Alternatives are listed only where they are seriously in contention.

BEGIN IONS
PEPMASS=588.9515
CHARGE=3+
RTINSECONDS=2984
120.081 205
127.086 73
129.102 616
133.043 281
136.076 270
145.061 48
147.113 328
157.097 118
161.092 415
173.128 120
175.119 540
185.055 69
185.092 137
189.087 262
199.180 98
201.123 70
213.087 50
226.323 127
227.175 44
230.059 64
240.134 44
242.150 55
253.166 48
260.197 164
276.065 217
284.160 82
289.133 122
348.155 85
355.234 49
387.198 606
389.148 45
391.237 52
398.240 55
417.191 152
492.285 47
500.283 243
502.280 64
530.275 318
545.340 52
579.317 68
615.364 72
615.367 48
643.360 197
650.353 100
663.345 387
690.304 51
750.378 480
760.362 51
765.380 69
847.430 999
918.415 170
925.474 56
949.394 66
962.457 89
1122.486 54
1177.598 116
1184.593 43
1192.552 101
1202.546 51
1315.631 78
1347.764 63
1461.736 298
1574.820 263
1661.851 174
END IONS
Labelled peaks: 175.119: y1, 387.198: y3, 500.283: y4, 663.345: y5, 750.378: y6, 847.430: y7, 962.457: y8, 1122.486: y9, 289.133: b2, 417.191: b3, 530.275: b4, 643.360: b5, 918.415: b7, 133.043: a1, 502.280: a4, 615.364: a5, 157.097: int PS-CO, 185.092: int PS, 199.180: int LI-CO, 213.087: int DP, 227.175: int LI, 242.150: int QL, 276.065: int C[Carbamidomethyl]D, 348.155: int PSY, 355.234: int QLI, 389.148: int IC[Carbamidomethyl]D, 136.076: imm. Y
Putative peptide: C[Carbamidomethyl]KQLIC[Carbamidomethyl]DPSYIPDR [confident, 99%]
Modifications: carbamidomethylation on C1 and carbamidomethylation on C6 | Molecular formula: C75H121N21O24S2 | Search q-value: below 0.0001

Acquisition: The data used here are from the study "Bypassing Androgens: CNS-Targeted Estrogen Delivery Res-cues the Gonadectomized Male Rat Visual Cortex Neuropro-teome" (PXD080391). The sample is from Rattus norvegicus. Sample details: strain: Brown Norway; material: visual cortex; treatment: orchiectomy. Proteolytic enzyme: trypsin. Instrument for these spectra: Orbitrap Exploris 480.